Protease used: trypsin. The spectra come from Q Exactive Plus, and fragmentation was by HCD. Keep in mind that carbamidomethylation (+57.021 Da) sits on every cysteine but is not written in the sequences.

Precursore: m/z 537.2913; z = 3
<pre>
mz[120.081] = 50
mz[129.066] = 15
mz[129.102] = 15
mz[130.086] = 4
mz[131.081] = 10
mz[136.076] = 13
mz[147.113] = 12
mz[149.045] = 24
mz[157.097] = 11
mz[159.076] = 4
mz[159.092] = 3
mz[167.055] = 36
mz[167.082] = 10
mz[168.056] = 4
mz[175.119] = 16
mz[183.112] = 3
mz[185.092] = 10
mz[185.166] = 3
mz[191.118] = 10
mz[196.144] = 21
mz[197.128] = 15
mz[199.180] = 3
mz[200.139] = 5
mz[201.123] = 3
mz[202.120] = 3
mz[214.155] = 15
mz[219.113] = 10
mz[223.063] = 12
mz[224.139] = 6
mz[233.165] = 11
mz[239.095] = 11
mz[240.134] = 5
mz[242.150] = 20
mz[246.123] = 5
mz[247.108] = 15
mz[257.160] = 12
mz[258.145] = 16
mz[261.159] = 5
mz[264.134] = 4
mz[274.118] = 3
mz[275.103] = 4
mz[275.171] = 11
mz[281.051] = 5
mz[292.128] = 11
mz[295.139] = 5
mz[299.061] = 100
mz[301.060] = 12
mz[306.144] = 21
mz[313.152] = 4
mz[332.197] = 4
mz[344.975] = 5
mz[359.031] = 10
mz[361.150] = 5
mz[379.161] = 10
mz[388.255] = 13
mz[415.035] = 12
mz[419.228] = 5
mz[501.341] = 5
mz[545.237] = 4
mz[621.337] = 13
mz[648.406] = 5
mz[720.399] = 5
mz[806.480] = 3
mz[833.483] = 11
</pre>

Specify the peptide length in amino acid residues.
Residue count: 14.

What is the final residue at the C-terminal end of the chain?
It is lysine (K).

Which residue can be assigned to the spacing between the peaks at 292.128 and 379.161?
A residue mass of 87.032, that of serine (S), matches the observed gap of 87.033.

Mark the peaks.
120.08,imm(F)
306.14,SAF internal
258.15,y2-NH3
129.10,y1-H2O
136.08,imm(Y)
388.26,y3
147.11,y1
257.16,y2-H2O
292.13,b2
275.17,y2
379.16,b3
419.23,ISAF internal
361.15,b3-H2O
501.34,y4
648.41,y5
295.14,PSQ-H2O internal
313.15,PSQ internal
130.09,y1-NH3
332.20,AFI internal
275.10,b2-NH3
264.13,a2
545.24,b5-H2O
806.48,y7
274.12,b2-H2O

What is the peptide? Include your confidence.
QYSPSQISAFILQK, confident